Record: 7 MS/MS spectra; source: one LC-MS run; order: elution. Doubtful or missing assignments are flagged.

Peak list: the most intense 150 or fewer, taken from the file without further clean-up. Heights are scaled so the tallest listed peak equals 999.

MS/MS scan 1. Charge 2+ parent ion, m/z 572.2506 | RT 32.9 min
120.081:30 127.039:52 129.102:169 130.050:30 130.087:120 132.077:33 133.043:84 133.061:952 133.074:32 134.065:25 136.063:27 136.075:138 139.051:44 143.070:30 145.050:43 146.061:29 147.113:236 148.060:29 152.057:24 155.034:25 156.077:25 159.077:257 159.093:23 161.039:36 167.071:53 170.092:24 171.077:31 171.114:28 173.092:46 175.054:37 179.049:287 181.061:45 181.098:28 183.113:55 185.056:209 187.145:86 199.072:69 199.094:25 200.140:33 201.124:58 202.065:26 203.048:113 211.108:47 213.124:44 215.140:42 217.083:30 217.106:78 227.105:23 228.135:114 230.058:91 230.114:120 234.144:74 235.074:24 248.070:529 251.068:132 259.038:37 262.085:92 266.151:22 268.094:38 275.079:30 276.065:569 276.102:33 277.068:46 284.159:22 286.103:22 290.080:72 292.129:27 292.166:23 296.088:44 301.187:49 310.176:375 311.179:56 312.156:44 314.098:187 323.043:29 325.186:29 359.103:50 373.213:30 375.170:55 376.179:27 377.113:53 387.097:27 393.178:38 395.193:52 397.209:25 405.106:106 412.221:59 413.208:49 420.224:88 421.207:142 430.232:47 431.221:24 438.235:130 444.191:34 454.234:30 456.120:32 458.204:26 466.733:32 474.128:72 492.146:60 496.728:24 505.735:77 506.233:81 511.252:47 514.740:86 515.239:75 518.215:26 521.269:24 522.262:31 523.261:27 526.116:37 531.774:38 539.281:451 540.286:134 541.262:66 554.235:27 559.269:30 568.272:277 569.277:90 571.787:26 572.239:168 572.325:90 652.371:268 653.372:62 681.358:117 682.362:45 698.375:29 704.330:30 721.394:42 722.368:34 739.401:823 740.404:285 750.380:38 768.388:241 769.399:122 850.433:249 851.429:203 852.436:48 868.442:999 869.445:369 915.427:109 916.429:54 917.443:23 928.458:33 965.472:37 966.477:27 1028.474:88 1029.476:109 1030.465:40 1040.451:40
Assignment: N[Deamidated]C[Carbamidomethyl]ESLTQYK, near certain, 99%
Marked peaks: 129.102 is y1-H2O, 130.087 is y1-NH3, 133.043 is imm(C(cam)), 136.075 is imm(Y), 147.113 is y1, 183.113 is int SL-H2O, 187.145 is int LT-CO, 199.072 is int ES-H2O, 201.124 is int SL, 215.140 is int LT, 217.083 is int ES, 230.114 is int TQ, 248.070 is a2, 259.038 is b2-NH3, 262.085 is int C[Carbamidomethyl]E-CO, 276.065 is b2, 277.068 is b2 isotope, 290.080 is int C[Carbamidomethyl]E, 292.129 is int QY, 292.166 is y2-H2O, 310.176 is y2, 311.179 is y2 isotope, 377.113 is a3, 387.097 is b3-H2O, 393.178 is int TQY, 405.106 is b3, 420.224 is y3-H2O, 421.207 is y3-NH3, 430.232 is int SLTQ, 438.235 is y3, 474.128 is b4-H2O, 505.735 is y8-H2O++, 506.233 is y8-H2O++ isotope, 514.740 is y8++, 515.239 is y8++ isotope, 521.269 is y4-H2O, 539.281 is y4, 540.286 is y4 isotope, 652.371 is y5, 653.372 is y5 isotope, 721.394 is y6-H2O, 722.368 is y6-NH3, 739.401 is y6, 740.404 is y6 isotope, 850.433 is y7-H2O, 851.429 is y7-H2O isotope, 852.436 is y7-H2O 2nd isotope, 868.442 is y7, 869.445 is y7 isotope, 1028.474 is y8, 1029.476 is y8 isotope

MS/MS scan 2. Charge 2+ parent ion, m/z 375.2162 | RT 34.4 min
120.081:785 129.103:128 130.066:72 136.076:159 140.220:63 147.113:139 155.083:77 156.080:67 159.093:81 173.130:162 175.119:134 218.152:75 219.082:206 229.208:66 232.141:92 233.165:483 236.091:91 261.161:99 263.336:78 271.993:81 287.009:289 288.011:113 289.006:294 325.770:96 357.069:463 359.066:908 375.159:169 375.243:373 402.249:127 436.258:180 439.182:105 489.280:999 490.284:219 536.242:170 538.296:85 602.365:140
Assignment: FLSAVGR, near certain, 98%
Marked peaks: 120.081 is imm(F), 175.119 is y1, 232.141 is y2, 233.165 is a2, 261.161 is b2, 402.249 is y4, 489.280 is y5, 490.284 is y5 isotope, 602.365 is y6

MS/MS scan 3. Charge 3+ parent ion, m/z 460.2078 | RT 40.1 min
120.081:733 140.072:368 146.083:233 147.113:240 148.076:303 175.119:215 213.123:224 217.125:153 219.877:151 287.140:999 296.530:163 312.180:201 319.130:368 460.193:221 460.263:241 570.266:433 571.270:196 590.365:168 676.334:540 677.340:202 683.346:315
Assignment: FM[Oxidation]DGDLLEEHR selected as M+1, very likely, 85%; else anything else, long shot, 15%
Marked peaks: 120.081 is imm(F), 175.119 is y1, 312.180 is y2, 570.266 is y4, 571.270 is y4 isotope, 683.346 is y5

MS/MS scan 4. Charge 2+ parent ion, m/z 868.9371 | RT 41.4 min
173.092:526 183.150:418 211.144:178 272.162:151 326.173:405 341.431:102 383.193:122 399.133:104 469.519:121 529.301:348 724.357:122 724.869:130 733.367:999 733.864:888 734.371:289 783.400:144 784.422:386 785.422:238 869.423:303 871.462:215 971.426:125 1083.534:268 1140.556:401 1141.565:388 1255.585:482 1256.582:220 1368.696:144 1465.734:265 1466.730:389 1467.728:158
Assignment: TAVPIN[Deamidated]GPDSPGTPEGVK, very likely, 90%
Marked peaks: 173.092 is b2, 183.150 is int PI-CO, 211.144 is int PI, 272.162 is b3, 326.173 is int PIN[Deamidated], 383.193 is int PIN[Deamidated]G, 529.301 is y5, 724.357 is y15-H2O++, 733.367 is y15++, 733.864 is y15++ isotope, 734.371 is y15++ 2nd isotope, 784.422 is y8, 785.422 is y8 isotope, 871.462 is y9, 1083.534 is y11, 1140.556 is y12, 1141.565 is y12 isotope, 1255.585 is y13, 1256.582 is y13 isotope, 1465.734 is y15, 1466.730 is y15 isotope, 1467.728 is y15 2nd isotope

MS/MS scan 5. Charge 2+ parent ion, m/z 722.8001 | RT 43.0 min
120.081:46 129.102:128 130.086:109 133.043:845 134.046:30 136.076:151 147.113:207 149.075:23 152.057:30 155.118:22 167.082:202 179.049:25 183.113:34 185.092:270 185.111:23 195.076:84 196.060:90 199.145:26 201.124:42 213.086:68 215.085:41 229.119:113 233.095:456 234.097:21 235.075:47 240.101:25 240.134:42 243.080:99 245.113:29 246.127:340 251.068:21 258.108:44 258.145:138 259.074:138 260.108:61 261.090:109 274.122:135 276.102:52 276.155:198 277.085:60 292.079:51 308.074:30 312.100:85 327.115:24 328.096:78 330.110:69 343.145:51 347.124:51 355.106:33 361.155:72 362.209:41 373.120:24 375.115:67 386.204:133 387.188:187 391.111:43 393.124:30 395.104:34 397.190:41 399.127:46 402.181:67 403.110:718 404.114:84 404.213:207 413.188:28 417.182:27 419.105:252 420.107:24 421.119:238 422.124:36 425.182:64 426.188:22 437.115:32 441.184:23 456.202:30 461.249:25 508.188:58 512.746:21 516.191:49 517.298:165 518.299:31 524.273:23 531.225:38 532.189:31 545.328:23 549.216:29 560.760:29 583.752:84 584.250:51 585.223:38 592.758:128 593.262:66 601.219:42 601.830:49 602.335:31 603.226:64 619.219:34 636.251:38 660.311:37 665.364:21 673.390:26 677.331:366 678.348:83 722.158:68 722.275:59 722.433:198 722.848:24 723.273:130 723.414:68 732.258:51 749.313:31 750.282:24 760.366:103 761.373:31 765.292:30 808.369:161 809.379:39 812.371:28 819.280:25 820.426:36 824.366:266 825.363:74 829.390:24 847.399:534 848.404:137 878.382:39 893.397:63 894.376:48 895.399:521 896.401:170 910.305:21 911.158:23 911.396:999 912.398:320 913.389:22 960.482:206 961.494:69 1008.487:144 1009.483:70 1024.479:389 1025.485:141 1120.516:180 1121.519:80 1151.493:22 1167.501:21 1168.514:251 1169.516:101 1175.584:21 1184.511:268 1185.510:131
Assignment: EMC[Carbamidomethyl]LSM[Oxidation]C[Carbamidomethyl]LQEK, near certain, 99%
Marked peaks: 129.102 is y1-H2O, 130.086 is y1-NH3, 133.043 is imm(C(cam)), 134.046 is imm(C(cam)) isotope, 147.113 is y1, 183.113 is int LS-H2O, 201.124 is int LS, 233.095 is a2, 234.097 is a2 isotope, 235.075 is int SM[Oxidation], 243.080 is b2-H2O, 246.127 is int C[Carbamidomethyl]L-CO, 258.108 is int QE, 258.145 is y2-H2O, 261.090 is b2, 274.122 is int C[Carbamidomethyl]L, 276.155 is y2, 292.079 is int MC[Carbamidomethyl], 308.074 is int M[Oxidation]C[Carbamidomethyl], 343.145 is int C[Carbamidomethyl]LS-H2O, 361.155 is int C[Carbamidomethyl]LS, 386.204 is y3-H2O, 387.188 is y3-NH3, 393.124 is a3, 395.104 is int SM[Oxidation]C[Carbamidomethyl], 402.181 is int C[Carbamidomethyl]LQ, 403.110 is b3-H2O, 404.114 is b3-H2O isotope, 404.213 is y3, 421.119 is b3, 422.124 is b3 isotope, 456.202 is y7++, 508.188 is int C[Carbamidomethyl]LSM[Oxidation], 512.746 is y8++, 516.191 is b4-H2O, 517.298 is y4, 518.299 is y4 isotope, 531.225 is int C[Carbamidomethyl]LQE, 549.216 is int M[Oxidation]C[Carbamidomethyl]LQ, 560.760 is y9-CH4SO++, 583.752 is y9-H2O++, 584.250 is y9-H2O++ isotope, 592.758 is y9++, 593.262 is y9++ isotope, 603.226 is b5-H2O, 677.331 is y5, 760.366 is y6-CH4SO, 761.373 is y6-CH4SO isotope, 824.366 is y6, 825.363 is y6 isotope, 847.399 is y7-CH4SO, 848.404 is y7-CH4SO isotope, 894.376 is y7-NH3, 911.396 is y7, 912.398 is y7 isotope, 960.482 is y8-CH4SO, 961.494 is y8-CH4SO isotope, 1024.479 is y8, 1025.485 is y8 isotope, 1120.516 is y9-CH4SO, 1121.519 is y9-CH4SO isotope, 1184.511 is y9, 1185.510 is y9 isotope

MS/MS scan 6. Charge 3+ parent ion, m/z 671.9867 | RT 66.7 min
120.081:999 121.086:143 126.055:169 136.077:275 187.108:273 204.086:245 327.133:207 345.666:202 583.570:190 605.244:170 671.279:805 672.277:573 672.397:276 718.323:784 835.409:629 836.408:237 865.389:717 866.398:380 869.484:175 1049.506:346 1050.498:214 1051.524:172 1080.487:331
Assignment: M[Oxidation]DRDALFVDVSTELEEK selected as M+1, very likely, 90%
Marked peaks: 120.081 is imm(F), 121.086 is imm(F) isotope, 187.108 is int VS, 605.244 is b5, 718.323 is b6, 835.409 is y7, 836.408 is y7 isotope, 865.389 is b7, 866.398 is b7 isotope, 1049.506 is y9

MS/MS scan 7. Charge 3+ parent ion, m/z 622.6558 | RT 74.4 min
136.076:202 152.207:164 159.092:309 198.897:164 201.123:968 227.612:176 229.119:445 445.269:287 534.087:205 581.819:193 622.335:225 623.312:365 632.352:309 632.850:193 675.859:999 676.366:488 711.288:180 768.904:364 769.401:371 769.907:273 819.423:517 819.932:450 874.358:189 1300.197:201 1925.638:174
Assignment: DLTWSYAALLTAN[Deamidated]NRR, likely, 75%; else DLTWSYAALLTANN[Deamidated]RR, long shot, 10%; else anything else, long shot, 15%
Marked peaks (first sequence): 136.076 is imm(Y), 159.092 is imm(W), 201.123 is a2, 229.119 is b2, 445.269 is y3, 632.352 is y11++, 632.850 is y11++ isotope, 675.859 is y12++, 676.366 is y12++ isotope, 768.904 is y13++, 769.401 is y13++ isotope, 769.907 is y13++ 2nd isotope, 819.423 is y14++, 819.932 is y14++ isotope

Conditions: Species listed for the study: Lathyrus oleraceus and Aspergillus oryzae RIB40. Conditions of this sample: material: aqueous extract of colonized pea; time: 7 days; medium: whole yellow pea (solid-state fermentation). The protease here was trypsin. The data come from Orbitrap Exploris 480.